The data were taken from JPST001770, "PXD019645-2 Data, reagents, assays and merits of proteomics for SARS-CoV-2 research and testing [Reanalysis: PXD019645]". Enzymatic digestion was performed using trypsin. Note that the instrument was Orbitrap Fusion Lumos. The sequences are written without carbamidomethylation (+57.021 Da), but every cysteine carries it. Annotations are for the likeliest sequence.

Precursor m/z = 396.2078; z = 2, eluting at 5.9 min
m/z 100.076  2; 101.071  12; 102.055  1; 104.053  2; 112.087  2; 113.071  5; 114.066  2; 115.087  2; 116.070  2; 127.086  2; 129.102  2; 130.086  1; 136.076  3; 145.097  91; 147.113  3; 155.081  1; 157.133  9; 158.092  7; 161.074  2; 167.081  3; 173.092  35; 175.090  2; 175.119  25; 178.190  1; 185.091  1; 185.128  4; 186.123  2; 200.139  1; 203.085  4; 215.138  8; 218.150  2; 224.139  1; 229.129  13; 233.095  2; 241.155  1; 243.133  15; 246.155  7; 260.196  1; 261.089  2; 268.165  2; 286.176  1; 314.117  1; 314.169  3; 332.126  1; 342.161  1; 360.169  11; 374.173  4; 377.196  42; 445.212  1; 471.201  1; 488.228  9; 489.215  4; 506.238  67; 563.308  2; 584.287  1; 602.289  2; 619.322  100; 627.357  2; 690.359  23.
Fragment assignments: y(1) = 175.12, y(2) = 246.16, y(3) = 377.20, y(4) = 506.24, y(5) = 619.32, y(6) = 690.36, b(2) = 173.09, b(3) = 286.18, y(1)-NH3 = 158.09, y(2)-NH3 = 229.13, y(3)-NH3 = 360.17, y(4)-H2O = 488.23, y(4)-NH3 = 489.22, b(2)-H2O = 155.08, b(3)-H2O = 268.17, a(2) = 145.10, AL-CO internal = 157.13, MA-CO internal = 175.09, AL internal = 185.13, MA internal = 203.09, LE-CO internal = 215.14, EM-CO internal = 233.10, LE internal = 243.13, EM internal = 261.09, EMA-H2O internal = 314.12, ALE internal = 314.17, EMA internal = 332.13, LEM internal = 374.17, ALEM internal = 445.21, immonium E = 102.06, immonium M = 104.05, immonium R-NH3 = 112.09
Best hit: TALEMAR
Assignment confidence: 99%
Mods: none
Formula: C32H58N10O11S
Precursor error: +0.4 ppm
Cleavages seen: 6 of 6
Neutral mass: 790.401 Da